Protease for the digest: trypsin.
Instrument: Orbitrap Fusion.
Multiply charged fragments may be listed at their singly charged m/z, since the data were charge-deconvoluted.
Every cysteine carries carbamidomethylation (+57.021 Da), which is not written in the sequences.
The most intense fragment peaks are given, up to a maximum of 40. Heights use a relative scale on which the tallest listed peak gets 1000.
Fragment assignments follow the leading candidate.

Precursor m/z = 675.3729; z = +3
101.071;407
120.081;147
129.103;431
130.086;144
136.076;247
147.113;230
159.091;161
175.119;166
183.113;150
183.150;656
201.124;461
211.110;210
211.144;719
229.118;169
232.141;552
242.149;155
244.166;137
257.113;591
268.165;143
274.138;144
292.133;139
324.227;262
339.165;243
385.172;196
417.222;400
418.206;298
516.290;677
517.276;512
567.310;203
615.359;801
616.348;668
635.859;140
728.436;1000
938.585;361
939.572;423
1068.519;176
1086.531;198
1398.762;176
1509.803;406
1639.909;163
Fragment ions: 101.071: Q immonium; 175.119: y1; 201.124: a2; 211.110: b2-H2O; 229.118: b2; 232.141: y2; 324.227: int(PLL); 417.222: y4; 516.290: y5; 567.310: b5-H2O; 615.359: y6; 938.585: y9
Leading candidate: EVDKIAQSGGTPLLVVANGR
Certainty: 90%
Alternatives: n/a
Molecular formula: C87H150N26O29 | Calculated monoisotopic mass: 2023.1062 Da | Precursor mass error: -4.6 ppm | Backbone bonds with an ion: 7 of 19 | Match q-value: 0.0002 | Observed mass: 2023.097 Da | Residues the ladder does not order: E1-V2, D3-T11, P12-L14, A17-N18